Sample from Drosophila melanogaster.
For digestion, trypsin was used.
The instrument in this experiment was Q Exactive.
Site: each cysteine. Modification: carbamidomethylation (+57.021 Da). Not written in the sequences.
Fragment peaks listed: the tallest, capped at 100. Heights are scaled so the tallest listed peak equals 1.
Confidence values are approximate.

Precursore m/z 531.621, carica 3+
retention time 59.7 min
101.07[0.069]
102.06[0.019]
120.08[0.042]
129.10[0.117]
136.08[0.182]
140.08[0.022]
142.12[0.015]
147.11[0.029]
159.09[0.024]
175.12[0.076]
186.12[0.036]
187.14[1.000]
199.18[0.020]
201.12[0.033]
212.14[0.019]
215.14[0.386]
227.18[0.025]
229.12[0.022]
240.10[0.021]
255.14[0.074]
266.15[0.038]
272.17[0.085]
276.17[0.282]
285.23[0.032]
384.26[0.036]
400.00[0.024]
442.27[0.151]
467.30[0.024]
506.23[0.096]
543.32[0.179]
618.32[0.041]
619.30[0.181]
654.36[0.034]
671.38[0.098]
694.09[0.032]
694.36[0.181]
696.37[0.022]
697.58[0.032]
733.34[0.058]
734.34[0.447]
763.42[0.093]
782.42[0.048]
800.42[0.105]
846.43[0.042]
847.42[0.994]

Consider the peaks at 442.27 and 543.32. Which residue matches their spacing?
The gap equals 101.05 and corresponds to threonine (T), which has a residue mass of 101.05.

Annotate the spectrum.
175.12 y1, 272.17 y2, 442.27 y4, 543.32 y5, 671.38 y6, 800.42 y7, 384.26 b4, 266.15 b5(2+), 694.36 b6, 255.14 y2-NH3, 654.36 y6-NH3, 782.42 y7-H2O, 467.30 b5-CH4SO, 285.23 a3, 101.07 imm. Q, 102.06 imm. E, 136.08 imm. Y

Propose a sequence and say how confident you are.
* KAIAM[+15.9949]YVEQTGLPR (confident, 99%)

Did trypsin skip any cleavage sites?
1, namely after K1.

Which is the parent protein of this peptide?
Pyruvate kinase (Pykl1, Q9VD23), residues 25 to 38; number of other genes with the same peptide: 1.

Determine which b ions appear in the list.
b4, b5 and b6.

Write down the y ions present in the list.
y1, y2, y4, y5, y6 and y7.